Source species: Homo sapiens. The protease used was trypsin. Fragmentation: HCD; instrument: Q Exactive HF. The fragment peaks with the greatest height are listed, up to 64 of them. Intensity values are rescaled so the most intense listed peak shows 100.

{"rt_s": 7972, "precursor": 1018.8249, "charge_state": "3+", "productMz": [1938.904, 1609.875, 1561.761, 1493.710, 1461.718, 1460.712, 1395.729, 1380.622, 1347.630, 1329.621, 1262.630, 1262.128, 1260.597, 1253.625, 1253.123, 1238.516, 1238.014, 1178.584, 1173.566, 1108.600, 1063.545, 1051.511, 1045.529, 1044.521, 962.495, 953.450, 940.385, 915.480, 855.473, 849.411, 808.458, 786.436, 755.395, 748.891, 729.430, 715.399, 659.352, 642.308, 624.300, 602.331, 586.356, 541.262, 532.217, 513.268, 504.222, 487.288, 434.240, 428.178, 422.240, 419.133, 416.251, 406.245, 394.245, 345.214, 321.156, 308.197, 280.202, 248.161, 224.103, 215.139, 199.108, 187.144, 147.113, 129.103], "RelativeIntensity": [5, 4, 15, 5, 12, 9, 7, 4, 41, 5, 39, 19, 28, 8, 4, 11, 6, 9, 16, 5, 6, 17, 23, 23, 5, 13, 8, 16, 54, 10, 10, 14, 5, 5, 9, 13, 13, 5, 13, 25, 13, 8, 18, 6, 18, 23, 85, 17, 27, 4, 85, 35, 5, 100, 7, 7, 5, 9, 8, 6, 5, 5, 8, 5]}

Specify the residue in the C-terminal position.
Lysine, written K.

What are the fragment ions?
147.113 [y1], 248.161 [y2], 345.214 [y3], 416.251 [y4], 487.288 [y5], 586.356 [y6], 715.399 [y7], 786.436 [y8], 915.480 [y9], 1044.521 [y10], 1173.566 [y11], 1260.597 [y12], 1347.630 [y13], 1460.712 [y14], 1561.761 [y15], 1051.511 [y20 2+], 1262.128 [y25 2+], 419.133 [b4], 532.217 [b5], 953.450 [b10], 1380.622 [b14], 1493.710 [b15], 129.103 [y1-H2O], 1329.621 [y13-H2O], 1253.123 [y25-H2O 2+], 1253.625 [y25-NH3 2+], 224.103 [b3-H3PO4], 321.156 [b4-H3PO4], 434.240 [b5-H3PO4], 602.331 [b7-H3PO4], 659.352 [b8-H3PO4], 855.473 [b10-H3PO4], 1395.729 [b15-H3PO4], 504.222 [a5], 187.144 [internal IT-CO], 199.108 [internal PT], 215.139 [internal IT], 308.197 [internal PPL], 422.240 [internal PAGPV], 428.178 [internal PSQD], 541.262 [internal PSQDI], 624.300 [internal PVPSQD], 642.308 [internal PSQDIT], 1045.529 [y10 13C], 1262.630 [y25 2+ 13C], 1461.718 [y14 13C]

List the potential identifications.
GS[Phospho]PPLPAGPVPSQDITLSSEEEAEVAAPTK - secure

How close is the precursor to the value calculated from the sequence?
Theory gives m/z 1018.8233; the error is then +1.5 ppm.

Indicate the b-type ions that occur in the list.
b4, b5, b10, b14 and b15.

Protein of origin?
Rab-like protein 6 (RABL6, Q3YEC7), residues 453 to 482.